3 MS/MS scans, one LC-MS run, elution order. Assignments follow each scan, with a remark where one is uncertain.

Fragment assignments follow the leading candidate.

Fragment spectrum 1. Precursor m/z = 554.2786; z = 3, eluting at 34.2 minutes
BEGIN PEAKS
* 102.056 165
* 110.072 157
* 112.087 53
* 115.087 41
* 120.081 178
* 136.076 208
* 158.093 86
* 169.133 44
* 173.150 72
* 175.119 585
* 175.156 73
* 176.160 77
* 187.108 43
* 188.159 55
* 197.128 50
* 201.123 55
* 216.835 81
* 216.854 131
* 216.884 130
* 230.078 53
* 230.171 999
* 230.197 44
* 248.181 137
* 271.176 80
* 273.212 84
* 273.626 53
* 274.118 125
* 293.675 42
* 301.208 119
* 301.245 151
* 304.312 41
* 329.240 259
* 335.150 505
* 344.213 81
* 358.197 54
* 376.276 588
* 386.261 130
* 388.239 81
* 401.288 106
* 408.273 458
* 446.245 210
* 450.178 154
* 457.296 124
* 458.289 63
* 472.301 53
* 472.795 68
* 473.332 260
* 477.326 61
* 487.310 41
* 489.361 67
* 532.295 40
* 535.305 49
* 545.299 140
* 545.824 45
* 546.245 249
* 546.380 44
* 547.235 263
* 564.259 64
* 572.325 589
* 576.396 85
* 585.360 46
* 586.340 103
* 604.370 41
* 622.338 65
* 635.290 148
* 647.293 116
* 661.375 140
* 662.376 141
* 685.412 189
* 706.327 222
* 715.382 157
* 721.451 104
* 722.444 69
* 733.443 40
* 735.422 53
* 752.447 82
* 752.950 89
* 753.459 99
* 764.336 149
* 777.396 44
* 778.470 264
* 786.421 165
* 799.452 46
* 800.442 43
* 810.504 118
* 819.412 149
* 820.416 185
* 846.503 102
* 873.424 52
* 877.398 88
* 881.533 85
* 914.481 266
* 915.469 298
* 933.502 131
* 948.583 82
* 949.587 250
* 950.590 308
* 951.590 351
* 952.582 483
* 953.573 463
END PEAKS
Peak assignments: y1 = 175.119, y2 = 335.150, y3 = 450.178, y4 = 547.235, y4++ = 274.118, b1 = 344.213, b2 = 457.296, b3 = 572.325, b4 = 685.412, b5 = 799.452, b6 = 914.481, y1-NH3 = 158.093, imm. R-NH3 = 112.087, intact tag = 230.171
Proposed peptide: [+229.1629]-NIDINDVTPN[+0.9840]C[+57.0215]R (leaning, 80%) / [+229.1629]-NIDIN[+0.9840]DVTPNC[+57.0215]R (doubtful, 15%)
Too few site-determining ions to place the modification firmly.
Taxon: Rattus norvegicus

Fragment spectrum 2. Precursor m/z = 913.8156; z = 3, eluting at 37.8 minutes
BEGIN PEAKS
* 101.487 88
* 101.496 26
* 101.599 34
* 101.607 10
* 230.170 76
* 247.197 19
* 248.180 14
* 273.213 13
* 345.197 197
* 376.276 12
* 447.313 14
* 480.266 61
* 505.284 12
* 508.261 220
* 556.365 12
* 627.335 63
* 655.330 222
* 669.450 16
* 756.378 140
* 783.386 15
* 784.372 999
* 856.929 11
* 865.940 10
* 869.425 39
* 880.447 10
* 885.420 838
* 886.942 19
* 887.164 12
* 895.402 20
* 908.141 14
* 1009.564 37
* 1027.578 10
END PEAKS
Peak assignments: y1 = 376.276, y2 = 447.313, y7 = 1009.564, y7++ = 505.284, y13++ = 856.929, b3 = 556.365, b4 = 669.450, b7 = 1027.578, b13++ = 865.940, precursor-NH3+++ = 908.141, intact tag = 230.170
Proposed peptide: [+229.1629]-NVIIWGN[+0.9840]HSSTQYPDVNHAK[+229.1629] (fairly confident, 85%)
Taxon: Rattus norvegicus

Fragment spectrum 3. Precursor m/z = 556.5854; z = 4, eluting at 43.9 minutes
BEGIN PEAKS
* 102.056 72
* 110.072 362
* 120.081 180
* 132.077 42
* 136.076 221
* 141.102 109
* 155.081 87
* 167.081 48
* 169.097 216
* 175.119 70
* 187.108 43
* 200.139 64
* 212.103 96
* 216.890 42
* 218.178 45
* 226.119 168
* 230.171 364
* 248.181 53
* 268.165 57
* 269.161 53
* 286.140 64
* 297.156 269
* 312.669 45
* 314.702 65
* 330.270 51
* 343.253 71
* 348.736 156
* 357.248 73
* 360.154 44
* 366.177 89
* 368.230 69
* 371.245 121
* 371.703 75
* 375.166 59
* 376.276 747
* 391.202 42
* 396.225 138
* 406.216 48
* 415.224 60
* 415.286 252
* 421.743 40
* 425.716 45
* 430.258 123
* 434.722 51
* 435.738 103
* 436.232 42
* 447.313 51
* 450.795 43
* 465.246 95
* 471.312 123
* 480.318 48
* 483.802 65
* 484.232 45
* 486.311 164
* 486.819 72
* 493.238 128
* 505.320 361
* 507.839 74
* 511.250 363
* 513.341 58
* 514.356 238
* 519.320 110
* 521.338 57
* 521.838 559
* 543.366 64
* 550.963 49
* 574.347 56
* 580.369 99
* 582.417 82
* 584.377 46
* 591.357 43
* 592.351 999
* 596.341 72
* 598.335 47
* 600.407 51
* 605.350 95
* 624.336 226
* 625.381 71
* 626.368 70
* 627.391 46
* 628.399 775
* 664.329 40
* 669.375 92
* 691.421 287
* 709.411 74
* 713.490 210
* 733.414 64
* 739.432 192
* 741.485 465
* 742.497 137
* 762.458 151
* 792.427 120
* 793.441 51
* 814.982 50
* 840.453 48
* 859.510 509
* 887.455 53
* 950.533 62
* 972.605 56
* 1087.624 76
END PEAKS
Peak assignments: y1 = 376.276, y2 = 505.320, y3 = 592.351, y4 = 691.421, y5 = 762.458, y6 = 859.510, y6++ = 430.258, y7 = 972.605, y8 = 1087.624, b2 = 415.286, b3 = 514.356, b4 = 628.399, b4++ = 314.702, b5 = 741.485, b5++ = 371.245, b8++ = 483.802, b9++ = 519.320, b11++ = 626.368, y3-H2O = 574.347, y6-NH3++ = 421.743, y13-NH3++ = 733.414, a1 = 330.270, a4 = 600.407, a5 = 713.490, PA-CO internal = 141.102, PG internal = 155.081, PA internal = 169.097, VS internal = 187.108, PGA internal = 226.119, LPG internal = 268.165, AVD internal = 286.140, PGAA internal = 297.156, PGAAV internal = 396.225, PGAAVD internal = 511.250, imm. E = 102.056, intact tag = 230.171
Proposed peptide: K[+229.1629]GVNLPGAAVDLPAVSEK[+229.1629] (fairly confident, 95%)

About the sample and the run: Sample species: Rattus norvegicus. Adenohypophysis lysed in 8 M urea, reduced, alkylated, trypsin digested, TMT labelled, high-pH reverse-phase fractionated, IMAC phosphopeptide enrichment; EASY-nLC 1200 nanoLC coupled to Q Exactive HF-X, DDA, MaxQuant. The sample: material: adenohypophysis; multiplexed conditions: negative control and GnRH (gonadorelin) treated. The proteins were cleaved with trypsin. Frag. method: HCD.